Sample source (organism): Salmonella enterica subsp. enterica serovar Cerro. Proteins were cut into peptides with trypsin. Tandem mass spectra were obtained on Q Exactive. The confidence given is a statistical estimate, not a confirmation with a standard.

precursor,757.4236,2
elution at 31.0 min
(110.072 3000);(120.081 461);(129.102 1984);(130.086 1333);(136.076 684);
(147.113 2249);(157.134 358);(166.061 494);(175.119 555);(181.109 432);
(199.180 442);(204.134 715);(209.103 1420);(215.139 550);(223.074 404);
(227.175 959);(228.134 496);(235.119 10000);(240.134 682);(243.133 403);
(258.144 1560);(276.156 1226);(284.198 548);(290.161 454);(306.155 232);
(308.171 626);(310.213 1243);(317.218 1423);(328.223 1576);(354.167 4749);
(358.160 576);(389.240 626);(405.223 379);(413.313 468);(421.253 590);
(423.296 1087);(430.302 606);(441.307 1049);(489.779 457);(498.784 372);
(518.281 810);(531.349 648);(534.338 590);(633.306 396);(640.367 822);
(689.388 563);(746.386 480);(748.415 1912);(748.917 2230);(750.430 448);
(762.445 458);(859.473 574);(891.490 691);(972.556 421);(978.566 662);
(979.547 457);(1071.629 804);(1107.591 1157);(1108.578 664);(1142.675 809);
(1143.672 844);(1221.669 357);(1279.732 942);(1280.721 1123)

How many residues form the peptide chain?
Peptide length = 13 residues.

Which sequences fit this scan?
HPHAVLLLDEIEK (confident, 99%)

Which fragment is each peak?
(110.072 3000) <H immonium>;(120.081 461) <unassigned>;(129.102 1984) <y1-H2O>;(130.086 1333) <y1-NH3>;(136.076 684) <unassigned>;
(147.113 2249) <y1>;(157.134 358) <unassigned>;(166.061 494) <unassigned>;(175.119 555) <unassigned>;(181.109 432) <int(HA-CO)>;
(199.180 442) <int(LL-CO)>;(204.134 715) <unassigned>;(209.103 1420) <int(HA)>;(215.139 550) <int(EI-CO)>;(223.074 404) <unassigned>;
(227.175 959) <int(LL)>;(228.134 496) <unassigned>;(235.119 10000) <b2>;(240.134 682) <unassigned>;(243.133 403) <int(EI)>;
(258.144 1560) <y2-H2O>;(276.156 1226) <y2>;(284.198 548) <int(AVL)>;(290.161 454) <unassigned>;(306.155 232) <int(PHA)>;
(308.171 626) <int(HAV)>;(310.213 1243) <unassigned>;(317.218 1423) <unassigned>;(328.223 1576) <unassigned>;(354.167 4749) <b3-H2O>;
(358.160 576) <int(LDE)>;(389.240 626) <y3>;(405.223 379) <int(PHAV)>;(413.313 468) <unassigned>;(421.253 590) <int(HAVL)>;
(423.296 1087) <unassigned>;(430.302 606) <unassigned>;(441.307 1049) <unassigned>;(489.779 457) <b9-H2O^2>;(498.784 372) <b9^2>;
(518.281 810) <y4>;(531.349 648) <unassigned>;(534.338 590) <unassigned>;(633.306 396) <y5>;(640.367 822) <y11^2>;
(689.388 563) <unassigned>;(746.386 480) <y6>;(748.415 1912) <p-H2O^2>;(748.917 2230) <p-NH3^2>;(750.430 448) <unassigned>;
(762.445 458) <unassigned>;(859.473 574) <y7>;(891.490 691) <unassigned>;(972.556 421) <y8>;(978.566 662) <unassigned>;
(979.547 457) <unassigned>;(1071.629 804) <y9>;(1107.591 1157) <b10-H2O>;(1108.578 664) <unassigned>;(1142.675 809) <y10>;
(1143.672 844) <y10 13C>;(1221.669 357) <unassigned>;(1279.732 942) <y11>;(1280.721 1123) <unassigned>

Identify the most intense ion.
m/z 235.119, ion b2, the first 2 residues (HP), charge 1+.

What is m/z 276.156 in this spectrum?
Peak m/z 276.156 -> y2: the last 2 residues (EK), charge 1+.

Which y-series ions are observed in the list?
y1, y2, y3, y4, y5, y6, y7, y8, y9, y10 and y11.

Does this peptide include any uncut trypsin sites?
Missed cleavages: none.